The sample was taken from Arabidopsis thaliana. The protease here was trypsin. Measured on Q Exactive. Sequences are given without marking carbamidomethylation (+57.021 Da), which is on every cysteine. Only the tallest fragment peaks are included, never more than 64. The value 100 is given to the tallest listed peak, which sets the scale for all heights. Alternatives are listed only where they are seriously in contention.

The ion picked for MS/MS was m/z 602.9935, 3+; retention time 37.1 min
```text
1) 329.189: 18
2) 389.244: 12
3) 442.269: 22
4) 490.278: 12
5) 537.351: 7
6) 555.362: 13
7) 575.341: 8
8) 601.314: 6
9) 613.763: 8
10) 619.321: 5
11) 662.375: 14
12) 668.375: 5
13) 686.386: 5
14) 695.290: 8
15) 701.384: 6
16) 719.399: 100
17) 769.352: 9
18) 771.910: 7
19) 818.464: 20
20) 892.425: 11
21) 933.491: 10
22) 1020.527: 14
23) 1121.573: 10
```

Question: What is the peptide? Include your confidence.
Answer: NTLLIMTSN(deam)VGSSVIEK (prob. 90%)

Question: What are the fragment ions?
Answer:
719.399 y7
442.269 b4
818.464 y8
662.375 y6
1020.527 y10
389.244 y3
1121.573 y11
933.491 y9
575.341 y5
701.384 y7-H2O
668.375 b6-H2O
686.386 b6

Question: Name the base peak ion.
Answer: The ion at m/z 719.399 is y7, corresponding to the last 7 residues (GSSVIEK), charge 1+.